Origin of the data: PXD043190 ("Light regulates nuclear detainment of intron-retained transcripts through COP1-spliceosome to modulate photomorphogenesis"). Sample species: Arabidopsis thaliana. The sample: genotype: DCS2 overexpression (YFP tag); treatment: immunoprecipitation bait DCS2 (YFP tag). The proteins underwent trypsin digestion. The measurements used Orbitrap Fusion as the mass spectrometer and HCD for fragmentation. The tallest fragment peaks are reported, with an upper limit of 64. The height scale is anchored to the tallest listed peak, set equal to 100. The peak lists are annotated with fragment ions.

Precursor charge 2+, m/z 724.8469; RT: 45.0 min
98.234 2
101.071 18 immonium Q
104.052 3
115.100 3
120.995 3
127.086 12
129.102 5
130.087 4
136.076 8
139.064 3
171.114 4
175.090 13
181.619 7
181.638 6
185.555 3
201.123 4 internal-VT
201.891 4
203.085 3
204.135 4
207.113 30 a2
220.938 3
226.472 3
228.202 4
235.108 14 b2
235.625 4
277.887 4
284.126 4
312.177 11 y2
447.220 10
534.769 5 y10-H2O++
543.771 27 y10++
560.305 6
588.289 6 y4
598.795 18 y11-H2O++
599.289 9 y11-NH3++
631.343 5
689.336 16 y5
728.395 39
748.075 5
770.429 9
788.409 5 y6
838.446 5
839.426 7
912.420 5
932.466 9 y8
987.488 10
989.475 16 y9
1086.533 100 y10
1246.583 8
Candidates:
#1 SFQPGGSVTFEHR, 99%
Elemental formula: C64H93N19O20
Explained intensity: 57%
Bonds covered: 8 of 12
Residues the ladder does not order: S1-F2, G6-S7, F10-E11, H12-R13